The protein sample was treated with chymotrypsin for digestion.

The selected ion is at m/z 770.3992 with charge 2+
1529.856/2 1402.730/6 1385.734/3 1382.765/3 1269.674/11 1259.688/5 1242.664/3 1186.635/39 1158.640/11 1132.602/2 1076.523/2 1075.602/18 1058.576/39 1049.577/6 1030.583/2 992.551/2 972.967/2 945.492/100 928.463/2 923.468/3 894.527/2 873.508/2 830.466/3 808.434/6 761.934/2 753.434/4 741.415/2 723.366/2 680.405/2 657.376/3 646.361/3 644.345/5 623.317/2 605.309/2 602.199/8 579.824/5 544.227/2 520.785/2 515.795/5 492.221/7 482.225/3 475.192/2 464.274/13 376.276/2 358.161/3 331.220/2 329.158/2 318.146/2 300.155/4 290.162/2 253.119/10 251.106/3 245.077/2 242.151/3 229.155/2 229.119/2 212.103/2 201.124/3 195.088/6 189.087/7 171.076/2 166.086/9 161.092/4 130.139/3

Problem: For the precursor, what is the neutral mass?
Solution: (m/z − 1.00728) × 2 = 1538.784 Da.

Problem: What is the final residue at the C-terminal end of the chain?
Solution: The residue is phenylalanine (F).

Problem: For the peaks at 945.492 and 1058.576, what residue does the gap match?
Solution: Between the peaks lies a gap of 113.084, matching leucine or isoleucine (L/I), for which the residue mass is 113.084.

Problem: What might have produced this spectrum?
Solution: HGLRPPTADLQTSF
Confidence: 0.99

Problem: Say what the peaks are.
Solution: 161.09 -> TS-CO internal, 166.09 -> y1, 171.08 -> TS-H2O internal, 189.09 -> TS internal, 195.09 -> b2, 201.12 -> DL-CO internal, 229.12 -> DL internal, 242.15 -> LQ internal, 253.12 -> y2, 290.16 -> b3-H2O, 300.16 -> ADL internal, 464.27 -> b4, 482.23 -> y4, 520.79 -> b10-H2O++, 644.35 -> b12++, 741.42 -> b7-H2O, 830.47 -> b8, 928.46 -> b9-NH3, 945.49 -> b9, 1030.58 -> a10, 1058.58 -> b10, 1076.52 -> y10, 1158.64 -> a11, 1186.64 -> b11, 1269.67 -> b12-H2O, 1402.73 -> y13

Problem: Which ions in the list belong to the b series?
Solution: b2, b4, b8, b9, b10, b11 and b12.

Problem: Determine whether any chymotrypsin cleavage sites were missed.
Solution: 2, C-terminal to L3 and L10.

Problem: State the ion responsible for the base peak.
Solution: m/z 945.492 is assigned as b9, that is, the first 9 residues (HGLRPPTAD), charge 1+.

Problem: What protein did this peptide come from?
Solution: Mitochondrial Ribosomal Protein, Small (mrps-30, O61818), residues 173 to 186.